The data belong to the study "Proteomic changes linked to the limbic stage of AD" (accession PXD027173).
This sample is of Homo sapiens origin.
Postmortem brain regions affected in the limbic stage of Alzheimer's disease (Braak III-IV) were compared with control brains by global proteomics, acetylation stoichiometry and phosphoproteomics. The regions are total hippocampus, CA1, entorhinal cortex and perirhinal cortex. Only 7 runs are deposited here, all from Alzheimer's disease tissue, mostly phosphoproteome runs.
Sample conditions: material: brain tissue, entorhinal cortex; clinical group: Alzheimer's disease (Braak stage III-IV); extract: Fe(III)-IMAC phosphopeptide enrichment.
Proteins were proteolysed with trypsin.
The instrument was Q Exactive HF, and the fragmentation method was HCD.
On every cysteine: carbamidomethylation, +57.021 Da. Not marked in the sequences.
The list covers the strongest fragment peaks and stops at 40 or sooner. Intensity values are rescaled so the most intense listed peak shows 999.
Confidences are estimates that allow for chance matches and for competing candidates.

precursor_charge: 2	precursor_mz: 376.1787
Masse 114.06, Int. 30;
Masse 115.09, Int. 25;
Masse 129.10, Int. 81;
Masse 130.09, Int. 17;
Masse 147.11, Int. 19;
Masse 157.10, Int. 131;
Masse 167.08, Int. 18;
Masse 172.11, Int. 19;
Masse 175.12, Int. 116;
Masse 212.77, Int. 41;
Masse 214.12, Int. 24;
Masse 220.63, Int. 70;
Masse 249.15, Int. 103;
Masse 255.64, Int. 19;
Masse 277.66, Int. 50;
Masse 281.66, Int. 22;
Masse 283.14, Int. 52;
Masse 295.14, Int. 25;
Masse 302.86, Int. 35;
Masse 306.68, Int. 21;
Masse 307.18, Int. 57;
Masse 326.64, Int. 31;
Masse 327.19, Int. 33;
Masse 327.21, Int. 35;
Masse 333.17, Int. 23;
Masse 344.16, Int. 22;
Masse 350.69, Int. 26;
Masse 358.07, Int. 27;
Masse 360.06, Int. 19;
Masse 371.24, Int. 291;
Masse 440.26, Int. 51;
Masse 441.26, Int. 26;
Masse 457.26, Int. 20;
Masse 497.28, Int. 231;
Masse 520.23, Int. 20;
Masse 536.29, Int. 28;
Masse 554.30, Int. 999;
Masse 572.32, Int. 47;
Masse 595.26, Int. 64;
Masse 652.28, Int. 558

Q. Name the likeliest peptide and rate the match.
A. VGGS(+79.97)PVR
Match confidence: 98%

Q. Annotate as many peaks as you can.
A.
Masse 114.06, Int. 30 ?;
Masse 115.09, Int. 25 ?;
Masse 129.10, Int. 81 a2;
Masse 130.09, Int. 17 ?;
Masse 147.11, Int. 19 ?;
Masse 157.10, Int. 131 b2;
Masse 167.08, Int. 18 ?;
Masse 172.11, Int. 19 ?;
Masse 175.12, Int. 116 y1;
Masse 212.77, Int. 41 ?;
Masse 214.12, Int. 24 b3;
Masse 220.63, Int. 70 y4-H3PO4 2+;
Masse 249.15, Int. 103 y5-H3PO4 2+;
Masse 255.64, Int. 19 ?;
Masse 277.66, Int. 50 y6-H3PO4 2+;
Masse 281.66, Int. 22 ?;
Masse 283.14, Int. 52 b4-H3PO4;
Masse 295.14, Int. 25 ?;
Masse 302.86, Int. 35 ?;
Masse 306.68, Int. 21 ?;
Masse 307.18, Int. 57 ?;
Masse 326.64, Int. 31 y6 2+;
Masse 327.19, Int. 33 prec-H3PO4 2+;
Masse 327.21, Int. 35 ?;
Masse 333.17, Int. 23 ?;
Masse 344.16, Int. 22 ?;
Masse 350.69, Int. 26 ?;
Masse 358.07, Int. 27 ?;
Masse 360.06, Int. 19 ?;
Masse 371.24, Int. 291 y3;
Masse 440.26, Int. 51 y4-H3PO4;
Masse 441.26, Int. 26 ?;
Masse 457.26, Int. 20 ?;
Masse 497.28, Int. 231 y5-H3PO4;
Masse 520.23, Int. 20 y4-H2O;
Masse 536.29, Int. 28 ?;
Masse 554.30, Int. 999 y6-H3PO4;
Masse 572.32, Int. 47 ?;
Masse 595.26, Int. 64 y5;
Masse 652.28, Int. 558 y6